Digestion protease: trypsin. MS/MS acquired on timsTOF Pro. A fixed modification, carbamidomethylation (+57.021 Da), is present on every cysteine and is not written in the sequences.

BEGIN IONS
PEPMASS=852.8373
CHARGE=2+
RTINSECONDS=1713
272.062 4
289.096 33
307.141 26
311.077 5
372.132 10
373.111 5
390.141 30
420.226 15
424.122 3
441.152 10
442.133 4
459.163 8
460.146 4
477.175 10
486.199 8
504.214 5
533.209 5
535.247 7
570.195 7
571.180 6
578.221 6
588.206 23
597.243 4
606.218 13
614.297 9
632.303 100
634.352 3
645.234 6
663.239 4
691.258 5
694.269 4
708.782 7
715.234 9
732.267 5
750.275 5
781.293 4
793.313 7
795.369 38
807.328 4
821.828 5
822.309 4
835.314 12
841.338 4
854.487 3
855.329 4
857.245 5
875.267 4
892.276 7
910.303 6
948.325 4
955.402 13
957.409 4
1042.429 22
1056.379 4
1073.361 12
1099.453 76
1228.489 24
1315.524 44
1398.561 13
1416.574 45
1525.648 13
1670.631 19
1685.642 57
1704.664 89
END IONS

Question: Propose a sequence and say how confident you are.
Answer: {"CQTSEGSCYPDLCK": "confident"}

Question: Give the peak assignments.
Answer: b2 at 289.096; y2 at 307.141; b3-H2O at 372.132; b3-NH3 at 373.111; b3 at 390.141; y3 at 420.226; b4-H2O at 459.163; b4-NH3 at 460.146; b4 at 477.175; internal PDLC at 486.199; y4 at 535.247; a5 at 578.221; b5-H2O at 588.206; b5 at 606.218; y5-H2O at 614.297; y5 at 632.303; b6-H2O at 645.234; b6 at 663.239; y12(2+) at 708.782; b7-H2O at 732.267; b7 at 750.275; y6 at 795.369; b8 at 910.303; y7 at 955.402; y8 at 1042.429; b9 at 1073.361; y9 at 1099.453; y10 at 1228.489; y11 at 1315.524; y12-H2O at 1398.561; y12 at 1416.574; precursor at 1704.664

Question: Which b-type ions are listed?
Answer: b2, b3, b4, b5, b6, b7, b8 and b9.

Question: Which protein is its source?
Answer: Complement C1q subcomponent subunit B (LOC106597563, A0A1S3QRS8, Salmo salar), residues 36 to 49 (other genes whose proteins hold it: 2).

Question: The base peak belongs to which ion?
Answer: For m/z 632.303, the assignment is y5: the last 5 residues (PDLCK), charge 1+.